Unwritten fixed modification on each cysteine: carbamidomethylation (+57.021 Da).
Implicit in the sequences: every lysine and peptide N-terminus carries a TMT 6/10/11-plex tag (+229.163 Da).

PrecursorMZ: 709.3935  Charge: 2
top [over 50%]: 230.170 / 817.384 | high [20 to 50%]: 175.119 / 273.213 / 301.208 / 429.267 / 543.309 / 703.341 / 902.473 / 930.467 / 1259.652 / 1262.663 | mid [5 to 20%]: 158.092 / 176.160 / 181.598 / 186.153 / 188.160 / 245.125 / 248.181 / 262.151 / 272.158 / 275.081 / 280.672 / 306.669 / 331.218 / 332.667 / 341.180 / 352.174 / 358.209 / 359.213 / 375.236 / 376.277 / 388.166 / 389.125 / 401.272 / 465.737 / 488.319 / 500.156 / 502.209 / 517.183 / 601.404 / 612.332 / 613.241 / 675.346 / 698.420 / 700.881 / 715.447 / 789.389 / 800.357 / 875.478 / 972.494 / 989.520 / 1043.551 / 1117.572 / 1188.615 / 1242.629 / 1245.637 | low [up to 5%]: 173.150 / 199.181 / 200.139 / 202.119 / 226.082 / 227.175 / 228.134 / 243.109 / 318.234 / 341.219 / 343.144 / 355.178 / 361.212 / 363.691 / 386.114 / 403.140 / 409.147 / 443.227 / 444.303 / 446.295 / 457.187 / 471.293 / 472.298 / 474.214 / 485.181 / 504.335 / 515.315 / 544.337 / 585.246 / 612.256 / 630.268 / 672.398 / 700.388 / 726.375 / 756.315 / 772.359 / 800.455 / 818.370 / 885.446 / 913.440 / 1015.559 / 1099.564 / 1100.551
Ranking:
1) AQNCNILLSR: very strong
Elemental formula: C56[13C]4H105N18[15N]O18S; Precursor mass error: +1.0 ppm; Explained intensity: 69%; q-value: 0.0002; Organism: Rattus norvegicus; Order not fixed by the main ion series: none
Identified fragments:
- intact tag, 230.170
- b5, 817.384
- y1, 175.119
- b1, 301.208
- b6, 930.467
- b2, 429.267
- a1, 273.213
- b3, 543.309
- b4, 703.341
- a6, 902.473
- internal-NC, 275.081
- a5, 789.389
- y9, 1117.572
- y2-NH3, 245.125
- b7, 1043.551
- y2, 262.151
- y8, 989.520
- y1-NH3, 158.092
- y4, 488.319
- a4, 675.346
- internal-NCN, 389.125
- y3, 375.236
- internal-CNI, 388.166
- internal-NCNI, 502.209
- y6, 715.447
- y7, 875.478
- p-NH3^2+, 700.881
- a2, 401.272
- y3-NH3, 358.209
- internal-QNCN, 517.183
- b5-NH3, 800.357
- y6-NH3, 698.420
- y5, 601.404
- y8-NH3, 972.494
- internal-IL-CO, 199.181
- y9-NH3, 1100.551
- a3, 515.315
- p-H2O^2+, 700.388
- internal-QN, 243.109
- internal-IL, 227.175
- b6-NH3, 913.440
- internal-NI-CO, 200.139
- internal-QNC, 403.140
- internal-NIL, 341.219
- internal-NI, 228.134
- y4-NH3, 471.293
- y9-H2O, 1099.564
- a7, 1015.559

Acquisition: The sample material stems from Rattus norvegicus. Sample conditions: material: whole brain. Proteins were subjected to digestion with trypsin. The spectra come from Orbitrap Fusion, and fragmentation was by HCD.